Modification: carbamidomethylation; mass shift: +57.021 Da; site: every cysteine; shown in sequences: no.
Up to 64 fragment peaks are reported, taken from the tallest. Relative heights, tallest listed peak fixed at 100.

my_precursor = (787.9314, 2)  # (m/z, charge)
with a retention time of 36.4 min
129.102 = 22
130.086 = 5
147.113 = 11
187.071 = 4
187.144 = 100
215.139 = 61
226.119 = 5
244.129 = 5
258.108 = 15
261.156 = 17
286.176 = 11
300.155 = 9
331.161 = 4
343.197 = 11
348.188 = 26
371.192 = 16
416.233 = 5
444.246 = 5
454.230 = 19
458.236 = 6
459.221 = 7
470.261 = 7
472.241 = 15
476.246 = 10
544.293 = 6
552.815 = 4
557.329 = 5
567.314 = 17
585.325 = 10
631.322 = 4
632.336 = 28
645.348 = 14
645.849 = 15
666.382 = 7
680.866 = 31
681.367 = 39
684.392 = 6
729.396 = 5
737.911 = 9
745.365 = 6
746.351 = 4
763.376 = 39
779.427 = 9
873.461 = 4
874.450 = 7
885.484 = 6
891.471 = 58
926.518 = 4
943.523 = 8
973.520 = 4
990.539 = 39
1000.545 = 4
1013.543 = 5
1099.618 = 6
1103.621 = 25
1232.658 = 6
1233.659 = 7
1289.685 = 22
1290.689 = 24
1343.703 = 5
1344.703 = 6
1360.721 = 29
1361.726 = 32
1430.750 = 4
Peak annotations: {"187.144": "a2", "215.139": "b2", "891.471": "y8", "681.367": "y13 2+ M+1", "763.376": "y7", "990.539": "y9", "1361.726": "y13 M+1", "680.866": "y13 2+", "1360.721": "y13", "632.336": "y6", "348.188": "y3", "1103.621": "y10", "1290.689": "y12 M+1", "129.102": "y1-H2O", "1289.685": "y12", "454.230": "b5-H2O", "567.314": "b6-H2O", "261.156": "y2", "371.192": "internal-LAGE", "472.241": "b5", "258.108": "internal-AGE", "645.849": "y12 2+ M+1", "645.348": "y12 2+", "147.113": "y1", "286.176": "b3", "343.197": "b4", "476.246": "y4", "585.325": "b6", "300.155": "internal-GEL", "943.523": "b9", "1233.659": "y11 M+1", "666.382": "b7-H2O", "459.221": "y4-NH3", "874.450": "y8-NH3", "1344.703": "y13-NH3 M+1", "1099.618": "b11", "684.392": "b7", "1232.658": "y11", "458.236": "y4-H2O", "745.365": "y7-H2O", "1343.703": "y13-NH3", "444.246": "a5", "416.233": "internal-VKMG", "557.329": "a6", "130.086": "y1-NH3", "244.129": "y2-NH3", "973.520": "y9-NH3", "331.161": "y3-NH3", "746.351": "y7-NH3", "187.071": "internal-GE", "1000.545": "b10", "873.461": "y8-H2O"}
Sequences that fit:
- TLAGELVKMGVQSNK 99%
Elemental formula: C67H119N19O22S; Monoisotopic mass: 1573.8498 Da; Intensity explained: 93%; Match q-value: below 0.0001; Order not shown by the fragments: T1-L2

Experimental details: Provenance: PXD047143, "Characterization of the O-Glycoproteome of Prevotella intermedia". Derived from Prevotella intermedia ATCC 25611 = DSM 20706. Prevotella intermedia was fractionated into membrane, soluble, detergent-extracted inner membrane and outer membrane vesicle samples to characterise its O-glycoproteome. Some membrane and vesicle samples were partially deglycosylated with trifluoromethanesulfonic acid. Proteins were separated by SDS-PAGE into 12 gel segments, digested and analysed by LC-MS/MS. Experimental condition: strain: ATCC 25611. Proteolysis was carried out with trypsin. The measurements were made on Orbitrap Fusion Lumos.